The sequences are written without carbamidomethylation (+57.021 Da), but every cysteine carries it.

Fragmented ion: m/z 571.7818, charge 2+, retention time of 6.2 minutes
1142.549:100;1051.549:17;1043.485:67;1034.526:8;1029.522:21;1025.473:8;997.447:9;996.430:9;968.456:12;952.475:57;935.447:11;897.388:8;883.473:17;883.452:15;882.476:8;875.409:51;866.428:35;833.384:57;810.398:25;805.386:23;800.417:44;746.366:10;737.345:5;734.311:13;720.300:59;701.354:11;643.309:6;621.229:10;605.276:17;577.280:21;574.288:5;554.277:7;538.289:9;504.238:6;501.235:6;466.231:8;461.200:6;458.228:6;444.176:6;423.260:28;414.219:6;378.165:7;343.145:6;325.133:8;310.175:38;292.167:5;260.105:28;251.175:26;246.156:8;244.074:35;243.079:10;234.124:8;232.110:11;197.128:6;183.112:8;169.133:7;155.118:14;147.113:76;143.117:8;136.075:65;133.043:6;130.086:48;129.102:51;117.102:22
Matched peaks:
- y1, 147.113
- y2, 310.175
- y3, 423.260
- y4, 538.289
- y7, 883.452
- b2, 260.105
- b5, 605.276
- b6, 720.300
- b7, 833.384
- y1-18, 129.102
- y1-17, 130.086
- y2-18, 292.167
- y7-17, 866.428
- b2-17, 243.079
- b3-18, 343.145
- a2, 232.110
- a5, 577.280
- a7, 805.386
- p, 1142.549
- internal TFPD, 461.200
- immonium Y, 136.075
ID: MQTFPDLYK (99%)
PTMs: none | Chemical formula: C53H79N11O15S | Calculated mass: 1141.5478 Da | Error: +1.1 ppm | Share of listed intensity explained: 52% | Backbone bonds with an ion: 5 of 8 | Observed mass: 1141.549 Da

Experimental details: The protease here was trypsin. Tandem mass spectra were obtained on Orbitrap Fusion Lumos.